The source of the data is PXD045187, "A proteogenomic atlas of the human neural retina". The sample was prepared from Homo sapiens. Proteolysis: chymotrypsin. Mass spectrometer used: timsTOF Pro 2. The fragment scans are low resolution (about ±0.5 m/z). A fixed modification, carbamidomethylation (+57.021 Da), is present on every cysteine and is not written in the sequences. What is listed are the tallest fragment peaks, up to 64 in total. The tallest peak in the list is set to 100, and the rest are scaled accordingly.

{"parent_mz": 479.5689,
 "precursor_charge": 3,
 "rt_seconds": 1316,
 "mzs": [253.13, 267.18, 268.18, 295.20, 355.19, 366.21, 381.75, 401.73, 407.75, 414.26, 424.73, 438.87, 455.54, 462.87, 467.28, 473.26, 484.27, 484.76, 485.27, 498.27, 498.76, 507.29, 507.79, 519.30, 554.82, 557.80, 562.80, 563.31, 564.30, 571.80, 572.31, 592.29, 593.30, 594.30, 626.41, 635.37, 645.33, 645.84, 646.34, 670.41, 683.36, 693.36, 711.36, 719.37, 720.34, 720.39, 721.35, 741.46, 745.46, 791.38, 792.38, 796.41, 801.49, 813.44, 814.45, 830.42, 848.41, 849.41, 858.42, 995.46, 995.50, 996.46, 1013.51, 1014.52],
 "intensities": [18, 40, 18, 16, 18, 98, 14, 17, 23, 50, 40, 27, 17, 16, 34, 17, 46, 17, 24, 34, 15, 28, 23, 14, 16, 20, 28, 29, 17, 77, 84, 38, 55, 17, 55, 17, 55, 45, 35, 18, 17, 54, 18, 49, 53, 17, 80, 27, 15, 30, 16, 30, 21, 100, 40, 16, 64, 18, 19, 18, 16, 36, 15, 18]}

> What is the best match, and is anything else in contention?
FFEAEPRQHLY
Match probability: 0.99
Not ruled out: none found

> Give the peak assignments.
y6 at 813.44 | b6 at 721.35 | y9++ or b9++ at 571.80 | y10++ at 645.33 | y3-H2O at 414.26 | a2 at 267.18 | y6 M+1 at 814.45 | b9-H2O++ or y9-H2O++ at 562.80 | y8++ at 507.29 | y2 or b2 at 295.20 | y8 at 1013.51 | y9+++ or b9+++ at 381.75